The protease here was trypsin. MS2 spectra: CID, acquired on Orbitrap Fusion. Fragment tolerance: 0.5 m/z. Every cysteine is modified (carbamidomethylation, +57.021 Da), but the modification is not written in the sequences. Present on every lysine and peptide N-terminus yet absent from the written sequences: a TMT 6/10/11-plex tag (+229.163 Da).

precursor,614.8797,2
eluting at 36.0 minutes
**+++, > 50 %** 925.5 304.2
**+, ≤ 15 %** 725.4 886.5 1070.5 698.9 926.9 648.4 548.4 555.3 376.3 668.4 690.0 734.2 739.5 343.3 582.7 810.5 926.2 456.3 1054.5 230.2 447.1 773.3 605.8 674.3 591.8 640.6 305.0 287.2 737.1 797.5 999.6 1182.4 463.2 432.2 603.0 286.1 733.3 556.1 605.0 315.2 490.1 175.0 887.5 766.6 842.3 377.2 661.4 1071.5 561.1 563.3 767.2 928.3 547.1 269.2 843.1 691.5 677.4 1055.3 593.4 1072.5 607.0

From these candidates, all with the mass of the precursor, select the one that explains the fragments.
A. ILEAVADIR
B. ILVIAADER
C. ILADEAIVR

The answer is B. Per candidate, the matched b and y ions number 7 for A, 15 for B and 7 for C.

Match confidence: 0.99
Fragment annotation: 304.2 (y2); 674.3 (y6); 773.3 (y7); 886.5 (y8); 343.3 (b1); 456.3 (b2); 555.3 (b3); 668.4 (b4); 739.5 (b5); 810.5 (b6); 925.5 (b7); 1054.5 (b8); 287.2 (y2-NH3); 605.8 (precursor-H2O(2+)); 887.5 (y8 13C)